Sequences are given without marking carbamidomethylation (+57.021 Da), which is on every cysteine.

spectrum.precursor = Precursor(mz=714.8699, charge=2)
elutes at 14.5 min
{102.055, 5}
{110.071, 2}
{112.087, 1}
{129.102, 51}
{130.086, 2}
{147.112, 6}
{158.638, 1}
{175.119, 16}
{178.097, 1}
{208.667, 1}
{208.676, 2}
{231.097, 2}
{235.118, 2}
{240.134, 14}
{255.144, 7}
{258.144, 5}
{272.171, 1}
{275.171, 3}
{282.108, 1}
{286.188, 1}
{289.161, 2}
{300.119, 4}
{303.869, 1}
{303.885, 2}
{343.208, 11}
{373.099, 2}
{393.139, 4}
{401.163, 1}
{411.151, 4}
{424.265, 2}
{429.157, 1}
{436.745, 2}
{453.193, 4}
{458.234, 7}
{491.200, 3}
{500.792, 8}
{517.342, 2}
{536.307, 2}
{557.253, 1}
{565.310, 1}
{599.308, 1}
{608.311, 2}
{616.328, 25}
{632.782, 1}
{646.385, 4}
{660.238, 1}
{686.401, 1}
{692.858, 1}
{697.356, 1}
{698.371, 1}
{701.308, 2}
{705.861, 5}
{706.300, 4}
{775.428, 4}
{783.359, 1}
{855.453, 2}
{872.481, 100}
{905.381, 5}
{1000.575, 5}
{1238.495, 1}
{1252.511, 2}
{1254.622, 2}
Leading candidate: [-17.0265]-QSTEKPEETLKR [confident]
Molecular formula: C60H101N17O23; Matched intensity: 53%; Protein match: A-kinase anchor protein 12 (AKAP12, Q02952); Location: 234-245; Organism: Homo sapiens; Neutral mass: 1427.725 Da; Residues the ladder does not order: Q1-T3, T9-K11
Peak labels: 872.481 (y7); 175.119 (y1); 240.134 (internal EK-H2O); 500.792 (y8^2); 1000.575 (y8); 258.144 (internal EK); 102.055 (immonium E); 705.861 (precursor-H2O^2); 775.428 (y6); 300.119 (b3); 646.385 (y5); 411.151 (b4-H2O); 517.342 (y4); 855.453 (y7-NH3); 1254.622 (b11); 436.745 (y7^2); 231.097 (internal TE); 698.371 (internal PEETLK); 429.157 (b4); 282.108 (b3-H2O); 557.253 (b5); 565.310 (y9^2); 286.188 (y2-NH3); 401.163 (a4); 112.087 (immonium R-NH3); 783.359 (b7)

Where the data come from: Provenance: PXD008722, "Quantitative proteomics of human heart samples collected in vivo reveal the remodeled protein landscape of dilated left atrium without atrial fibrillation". The sample material stems from Homo sapiens. Experimental condition: material: right atrium biopsy; clinical group: mitral valve regurgitation; fraction: 9. Enzymatic digestion was performed using trypsin. The spectra come from Q Exactive, and fragmentation was by HCD.